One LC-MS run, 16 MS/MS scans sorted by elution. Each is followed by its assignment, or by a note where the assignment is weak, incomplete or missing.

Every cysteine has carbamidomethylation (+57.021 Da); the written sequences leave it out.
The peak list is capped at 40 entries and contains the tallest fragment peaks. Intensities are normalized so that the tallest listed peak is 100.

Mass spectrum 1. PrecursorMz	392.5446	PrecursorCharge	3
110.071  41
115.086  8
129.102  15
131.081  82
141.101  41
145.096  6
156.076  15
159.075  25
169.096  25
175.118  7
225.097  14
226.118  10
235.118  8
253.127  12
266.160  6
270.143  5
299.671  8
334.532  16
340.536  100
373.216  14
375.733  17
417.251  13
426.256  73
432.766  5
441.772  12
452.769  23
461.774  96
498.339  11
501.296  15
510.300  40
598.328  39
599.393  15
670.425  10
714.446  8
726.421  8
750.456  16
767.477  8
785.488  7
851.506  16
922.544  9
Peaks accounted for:
110.07 → immonium H
175.12 → y1
226.12 → b2
299.67 → y5++
373.22 → y3
598.33 → y5
726.42 → y6
Best candidate: PQSHKPQPTR (confidence 80%)

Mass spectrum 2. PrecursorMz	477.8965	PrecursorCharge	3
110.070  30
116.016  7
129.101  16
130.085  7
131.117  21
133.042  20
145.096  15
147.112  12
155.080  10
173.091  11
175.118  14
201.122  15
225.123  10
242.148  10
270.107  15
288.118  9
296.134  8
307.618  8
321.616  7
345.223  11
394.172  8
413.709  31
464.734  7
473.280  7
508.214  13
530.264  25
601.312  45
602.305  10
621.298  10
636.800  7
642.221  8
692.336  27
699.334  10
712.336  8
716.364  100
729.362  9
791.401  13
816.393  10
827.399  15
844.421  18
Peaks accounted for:
145.10 → a2
155.08 → b2-H2O
173.09 → b2
175.12 → y1
270.11 → b3-H2O
288.12 → b3
530.26 → y5
621.30 → y13-H2O++
712.34 → y7-NH3
729.36 → y7
816.39 → y8
Best candidate: ATDLGGTSQAGT[-18.0106]SQR (confidence 50%); ATDLGGTSQAGTS[-18.0106]QR (confidence 40%)
Positional isomers that this scan does not fully resolve.

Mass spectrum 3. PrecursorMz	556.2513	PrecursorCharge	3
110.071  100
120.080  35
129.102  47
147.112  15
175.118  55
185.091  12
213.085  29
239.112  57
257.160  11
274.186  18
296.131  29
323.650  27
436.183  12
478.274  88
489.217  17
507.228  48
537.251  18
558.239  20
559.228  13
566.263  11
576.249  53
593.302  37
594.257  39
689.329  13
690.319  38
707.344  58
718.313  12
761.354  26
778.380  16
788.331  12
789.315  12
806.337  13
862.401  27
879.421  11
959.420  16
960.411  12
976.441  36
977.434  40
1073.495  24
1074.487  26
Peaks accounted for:
110.07 → immonium H
120.08 → immonium F
175.12 → y1
185.09 → int SP
239.11 → b2
257.16 → y2-NH3
274.19 → y2
296.13 → b3
436.18 → b9-H2O++
478.27 → y4
489.22 → b5-H2O
507.23 → b5
537.25 → y10++
566.26 → a6
576.25 → b6-H2O
593.30 → y5
594.26 → b6
689.33 → y6-H2O
690.32 → y6-NH3
707.34 → y6
761.35 → y7-NH3
778.38 → y7
788.33 → b8
862.40 → y8-NH3
879.42 → y8
959.42 → y9-NH3
960.41 → b10
976.44 → y9
1073.50 → y10
Best candidate: HTGPNSPD[-18.0106]TANDGFVR (confidence 50%); HTGPNSPDT[-18.0106]ANDGFVR (confidence 40%)
Positional isomers that this scan does not fully resolve.

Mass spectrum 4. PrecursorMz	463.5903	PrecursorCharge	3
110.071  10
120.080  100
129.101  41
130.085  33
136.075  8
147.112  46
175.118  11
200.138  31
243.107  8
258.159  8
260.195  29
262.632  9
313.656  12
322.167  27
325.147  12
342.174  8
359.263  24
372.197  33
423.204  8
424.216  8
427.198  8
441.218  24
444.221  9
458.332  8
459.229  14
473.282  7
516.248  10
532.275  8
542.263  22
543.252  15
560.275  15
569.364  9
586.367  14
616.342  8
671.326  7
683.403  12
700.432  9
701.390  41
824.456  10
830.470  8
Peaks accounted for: -
Best candidate: unknown

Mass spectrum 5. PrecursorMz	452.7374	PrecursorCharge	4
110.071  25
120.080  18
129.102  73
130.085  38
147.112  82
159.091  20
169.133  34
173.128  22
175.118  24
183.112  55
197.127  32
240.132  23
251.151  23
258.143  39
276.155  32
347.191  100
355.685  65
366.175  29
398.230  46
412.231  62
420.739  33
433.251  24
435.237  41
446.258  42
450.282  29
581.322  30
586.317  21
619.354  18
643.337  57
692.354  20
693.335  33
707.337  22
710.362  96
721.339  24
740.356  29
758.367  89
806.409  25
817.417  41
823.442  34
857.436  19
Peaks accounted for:
110.07 → immonium H
129.10 → y1-H2O
130.09 → y1-NH3
147.11 → y1
183.11 → b2-NH3
251.15 → int HL
258.14 → y2-H2O
276.16 → y2
347.19 → y3
355.69 → b6++
412.23 → b7++
433.25 → b4-NH3
446.26 → y4
450.28 → b4
581.32 → b5
586.32 → y6-H2O
643.34 → y7-H2O
692.35 → b6-H2O
693.34 → b6-NH3
710.36 → b6
740.36 → y8-H2O
758.37 → y8
806.41 → b7-NH3
823.44 → b7
857.44 → y9
Best candidate: KAHLMEIQVN[-17.0265]GGTVAEK (confidence 70%)

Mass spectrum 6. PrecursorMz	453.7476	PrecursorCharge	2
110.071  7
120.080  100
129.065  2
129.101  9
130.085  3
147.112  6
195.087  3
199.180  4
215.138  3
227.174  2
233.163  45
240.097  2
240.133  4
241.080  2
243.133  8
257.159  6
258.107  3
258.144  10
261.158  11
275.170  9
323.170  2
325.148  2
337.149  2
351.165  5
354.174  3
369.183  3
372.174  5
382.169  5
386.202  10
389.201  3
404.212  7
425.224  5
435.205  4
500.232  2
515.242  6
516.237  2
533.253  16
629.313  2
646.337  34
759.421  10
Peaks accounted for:
120.08 → immonium F
129.10 → y1-H2O
130.09 → y1-NH3
147.11 → y1
199.18 → int LI-CO
215.14 → int IE-CO
227.17 → int LI
233.16 → a2
240.10 → int EQ-H2O
243.13 → int IE
257.16 → y2-H2O
258.11 → int EQ
258.14 → y2-NH3
261.16 → b2
275.17 → y2
372.17 → int IEE
386.20 → y3-H2O
404.21 → y3
500.23 → int IEEQ
515.24 → y4-H2O
533.25 → y4
629.31 → y5-NH3
646.34 → y5
759.42 → y6
Best candidate: FLIEEQK (confidence 99%)
Modifications: none
Formula: C42H67N9O13
Calculated mass: 905.4858 Da

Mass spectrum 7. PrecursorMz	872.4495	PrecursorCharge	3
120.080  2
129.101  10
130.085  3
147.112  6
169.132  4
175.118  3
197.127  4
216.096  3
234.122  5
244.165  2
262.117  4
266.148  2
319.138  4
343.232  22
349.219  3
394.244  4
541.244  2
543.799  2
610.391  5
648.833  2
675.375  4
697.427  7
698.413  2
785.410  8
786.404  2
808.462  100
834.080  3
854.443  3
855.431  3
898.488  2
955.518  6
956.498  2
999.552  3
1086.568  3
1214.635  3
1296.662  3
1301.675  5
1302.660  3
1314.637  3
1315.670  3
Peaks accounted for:
129.10 → y1-H2O
130.09 → y1-NH3
147.11 → y1
266.15 → int PPA
343.23 → y3
349.22 → y7++
394.24 → b4
543.80 → b11++
610.39 → y6
648.83 → y12-H2O++
675.38 → b7
697.43 → y7
785.41 → b16-NH3++
999.55 → b10
1086.57 → b11
1214.64 → b12
1296.66 → y12-H2O
1301.68 → b13
1314.64 → y12
Best candidate: KPPAPPSPVQSQSPSTNW[+31.9898]SPAVPVK (confidence 35%)

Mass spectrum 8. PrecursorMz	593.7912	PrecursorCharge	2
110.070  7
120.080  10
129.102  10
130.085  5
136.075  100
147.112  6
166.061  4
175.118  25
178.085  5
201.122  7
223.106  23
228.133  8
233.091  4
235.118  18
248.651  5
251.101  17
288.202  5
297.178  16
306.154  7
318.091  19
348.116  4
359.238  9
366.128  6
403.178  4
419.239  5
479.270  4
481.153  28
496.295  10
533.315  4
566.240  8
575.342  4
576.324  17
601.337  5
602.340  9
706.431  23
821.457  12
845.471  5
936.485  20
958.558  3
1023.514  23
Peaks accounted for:
110.07 → immonium H
136.08 → immonium Y
175.12 → y1
223.11 → a2
233.09 → b2-H2O
235.12 → int PH
251.10 → b2
288.20 → y2
297.18 → y5++
306.15 → int PHA
318.09 → int SDD
348.12 → b3-H2O
359.24 → y3
366.13 → b3
419.24 → int IPHA
479.27 → y4-NH3
481.15 → b4
496.30 → y4
576.32 → y5-NH3
706.43 → y6
821.46 → y7
936.49 → y8
1023.51 → y9
Best candidate: YSDDIPHALR (confidence 99%)
Modifications: none
Formula: C52H79N15O17
Calculated mass: 1185.5778 Da

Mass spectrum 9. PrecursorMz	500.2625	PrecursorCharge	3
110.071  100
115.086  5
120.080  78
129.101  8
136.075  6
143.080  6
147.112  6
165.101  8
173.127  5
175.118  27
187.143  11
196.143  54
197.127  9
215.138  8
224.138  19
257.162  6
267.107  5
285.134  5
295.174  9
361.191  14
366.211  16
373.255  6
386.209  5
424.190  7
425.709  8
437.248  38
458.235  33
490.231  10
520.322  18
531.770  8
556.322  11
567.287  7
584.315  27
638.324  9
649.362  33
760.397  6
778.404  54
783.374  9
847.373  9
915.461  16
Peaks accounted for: -
Best candidate: not identified

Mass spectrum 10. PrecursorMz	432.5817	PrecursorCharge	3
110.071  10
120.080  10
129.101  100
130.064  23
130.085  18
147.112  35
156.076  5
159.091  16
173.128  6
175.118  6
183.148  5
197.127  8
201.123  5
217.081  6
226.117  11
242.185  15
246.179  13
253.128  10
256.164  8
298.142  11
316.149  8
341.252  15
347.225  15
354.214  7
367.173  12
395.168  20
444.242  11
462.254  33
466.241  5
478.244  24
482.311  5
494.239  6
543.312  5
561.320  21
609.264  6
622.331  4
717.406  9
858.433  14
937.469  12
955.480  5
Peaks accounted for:
129.10 → y1-H2O
130.09 → y1-NH3
147.11 → y1
159.09 → immonium W
173.13 → int TV-CO
197.13 → int VP
201.12 → int TV
217.08 → int DT
242.19 → b2
246.18 → y2
316.15 → int VDT
341.25 → b3
347.23 → y3
395.17 → int PE[-18.0106]W
444.24 → y4-H2O
462.25 → y4
478.24 → y8++
494.24 → int VPE[-18.0106]W
543.31 → y5-H2O
561.32 → y5
609.26 → int PE[-18.0106]WVD
717.41 → b6-H2O
858.43 → y7
937.47 → y8-H2O
955.48 → y8
Best candidate: LKVPE[-18.0106]WVDTVK (confidence 85%)
Modifications: dehydration on E5
Formula: C62H98N14O16
Calculated mass: 1294.7285 Da

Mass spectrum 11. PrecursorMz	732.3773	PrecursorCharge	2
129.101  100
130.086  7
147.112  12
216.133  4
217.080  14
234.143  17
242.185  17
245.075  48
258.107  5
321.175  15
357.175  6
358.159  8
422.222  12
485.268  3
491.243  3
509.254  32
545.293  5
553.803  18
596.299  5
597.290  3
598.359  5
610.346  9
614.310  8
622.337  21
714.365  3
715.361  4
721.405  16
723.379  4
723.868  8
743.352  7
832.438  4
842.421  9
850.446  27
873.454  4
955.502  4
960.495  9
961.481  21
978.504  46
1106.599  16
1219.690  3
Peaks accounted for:
129.10 → y1-H2O
130.09 → y1-NH3
147.11 → y1
216.13 → y2-H2O
217.08 → a2
234.14 → y2
242.19 → int LK
245.08 → b2
258.11 → int QE
321.18 → y3
357.18 → int QEV
358.16 → b3
422.22 → y4
485.27 → int KQEV
491.24 → y5-H2O
509.25 → y5
545.29 → y10-NH3++
553.80 → y10++
596.30 → b5-H2O
597.29 → b5-NH3
610.35 → y11++
614.31 → b5
622.34 → y6
715.36 → a6
721.41 → y7
723.38 → precursor-H2O++
723.87 → precursor-NH3++
743.35 → b6
832.44 → y8-H2O
842.42 → b7
850.45 → y8
955.50 → b8
960.50 → y9-H2O
961.48 → y9-NH3
978.50 → y9
1106.60 → y10
1219.69 → y11
Best candidate: DELKQEVISTSSK (confidence 99%)
Modifications: none
Formula: C61H106N16O25
Calculated mass: 1462.7515 Da

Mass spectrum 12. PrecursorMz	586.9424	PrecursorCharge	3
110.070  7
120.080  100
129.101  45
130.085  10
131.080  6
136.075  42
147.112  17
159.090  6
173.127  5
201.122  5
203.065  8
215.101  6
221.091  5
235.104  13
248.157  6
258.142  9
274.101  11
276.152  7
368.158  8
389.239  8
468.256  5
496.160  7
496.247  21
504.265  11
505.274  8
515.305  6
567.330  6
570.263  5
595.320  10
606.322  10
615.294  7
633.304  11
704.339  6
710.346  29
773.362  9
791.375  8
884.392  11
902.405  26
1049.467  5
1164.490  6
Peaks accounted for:
120.08 → immonium F
129.10 → y1-H2O
130.09 → y1-NH3
136.08 → immonium Y
147.11 → y1
215.10 → int VD
221.09 → int GY
258.14 → y2-H2O
276.15 → y2
368.16 → int FGY
389.24 → y3
468.26 → a4
496.25 → b4
504.27 → y4
595.32 → b5
615.29 → y5-H2O
633.30 → y5
704.34 → y6
710.35 → b6
773.36 → y7-H2O
791.38 → y7
884.39 → y8-H2O
902.41 → y8
1049.47 → y9
1164.49 → y10
Best candidate: KFGYVDFE[-18.0106]SAEDLEK (confidence 65%); KFGYVDFES[-18.0106]AEDLEK (confidence 25%)
Positional isomers that this scan does not fully resolve.

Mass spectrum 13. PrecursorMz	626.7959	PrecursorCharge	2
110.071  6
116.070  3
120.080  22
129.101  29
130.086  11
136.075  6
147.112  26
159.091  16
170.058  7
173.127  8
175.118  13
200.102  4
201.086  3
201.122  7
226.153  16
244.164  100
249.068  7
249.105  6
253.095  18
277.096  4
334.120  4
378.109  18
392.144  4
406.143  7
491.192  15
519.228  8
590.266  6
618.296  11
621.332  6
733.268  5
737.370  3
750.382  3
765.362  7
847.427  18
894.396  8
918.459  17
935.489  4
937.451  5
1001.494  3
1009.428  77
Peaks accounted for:
120.08 → immonium F
129.10 → y1-H2O
130.09 → y1-NH3
147.11 → y1
226.15 → y2-H2O
244.16 → y2
277.10 → b2-H2O
392.14 → int FED
406.14 → b3
519.23 → b4
618.30 → b5
737.37 → a6
765.36 → b6
894.40 → b7
1009.43 → b8
Best candidate: M[+15.9949]FE[-18.0106]IVFEDPK (confidence 80%)

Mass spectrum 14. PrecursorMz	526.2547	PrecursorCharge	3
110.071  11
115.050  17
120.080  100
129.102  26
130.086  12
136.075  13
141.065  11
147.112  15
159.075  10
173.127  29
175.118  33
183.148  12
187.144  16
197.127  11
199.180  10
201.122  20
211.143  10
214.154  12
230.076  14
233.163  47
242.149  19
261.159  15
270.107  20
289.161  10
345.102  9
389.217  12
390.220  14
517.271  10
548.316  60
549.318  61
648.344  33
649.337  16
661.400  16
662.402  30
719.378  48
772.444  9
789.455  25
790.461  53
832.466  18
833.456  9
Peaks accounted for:
115.05 → b2
136.08 → immonium Y
175.12 → y1
230.08 → b3
345.10 → b4
517.27 → y4-NH3
648.34 → y5
719.38 → y6
832.47 → y7
Best candidate: GGDDLGTEIANT[-18.0106]LYR (confidence 85%)
Modifications: dehydration on T12
Formula: C67H105N19O25
Calculated mass: 1575.7529 Da

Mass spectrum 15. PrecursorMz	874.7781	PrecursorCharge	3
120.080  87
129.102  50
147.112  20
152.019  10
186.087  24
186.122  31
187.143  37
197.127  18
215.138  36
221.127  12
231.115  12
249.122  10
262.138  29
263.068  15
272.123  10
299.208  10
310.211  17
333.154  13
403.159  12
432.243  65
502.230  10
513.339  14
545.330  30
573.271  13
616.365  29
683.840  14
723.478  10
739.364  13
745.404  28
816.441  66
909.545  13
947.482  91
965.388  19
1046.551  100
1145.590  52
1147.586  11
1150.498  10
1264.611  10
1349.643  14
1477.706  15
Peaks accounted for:
120.08 → immonium F
129.10 → y1-H2O
147.11 → y1
186.12 → int GK
187.14 → a2
197.13 → b2-H2O
215.14 → b2
262.14 → y2
272.12 → int AEA
299.21 → int LGK
310.21 → b3-H2O
432.24 → y4
513.34 → b5
545.33 → y5
616.37 → y6
723.48 → b7
739.36 → y14-NH3++
745.40 → y7
816.44 → y8
909.55 → b9
1477.71 → y14-NH3
Best candidate: LTLGKPLGEGCFGQ[+0.9840]VVM[+15.9949]AEAIGIDK with an M+2 precursor (confidence 55%); LTLGKP[+15.9949]LGEGCFGQVVMAEAIGIDK with an M+3 precursor (confidence 30%)

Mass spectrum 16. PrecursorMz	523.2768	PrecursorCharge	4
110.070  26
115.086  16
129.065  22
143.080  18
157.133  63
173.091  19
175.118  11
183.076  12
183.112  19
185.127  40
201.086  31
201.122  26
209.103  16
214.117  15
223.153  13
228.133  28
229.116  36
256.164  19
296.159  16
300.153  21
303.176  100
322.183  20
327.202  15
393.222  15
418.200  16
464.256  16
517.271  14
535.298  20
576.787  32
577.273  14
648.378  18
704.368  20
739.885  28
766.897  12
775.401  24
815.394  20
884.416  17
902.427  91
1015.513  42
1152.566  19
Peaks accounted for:
110.07 → immonium H
115.09 → int AA-CO
129.07 → b2
143.08 → int AA
157.13 → int AL-CO
173.09 → int EA-CO
175.12 → y1
183.08 → int EA-H2O
183.11 → int IS-H2O
185.13 → int AL
201.09 → int EA
201.12 → int IS
209.10 → int AH
214.12 → int AAA
228.13 → b3
229.12 → int VE
256.16 → int ALA
300.15 → int AVE
303.18 → y2
322.18 → int LAH
327.20 → int ALAA
393.22 → int ALAH
418.20 → y3
517.27 → y4
576.79 → y11++
704.37 → y14++
739.89 → y15++
766.90 → y16-NH3++
775.40 → y16++
815.39 → y8
884.42 → y9-H2O
902.43 → y9
1015.51 → y10
1152.57 → y11
Best candidate: GAVEALAAALAHISGAT[-18.0106]SVDQR (confidence 45%); GAVEALAAALAHISGATS[-18.0106]VDQR (confidence 40%)
Positional isomers that this scan does not fully resolve.

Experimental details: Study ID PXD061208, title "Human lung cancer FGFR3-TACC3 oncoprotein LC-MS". The material is from Homo sapiens. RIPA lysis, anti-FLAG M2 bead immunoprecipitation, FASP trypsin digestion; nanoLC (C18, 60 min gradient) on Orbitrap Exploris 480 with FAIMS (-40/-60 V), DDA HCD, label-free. Proteins were cut into peptides with trypsin. Data were collected with HCD fragmentation on Orbitrap Exploris 480.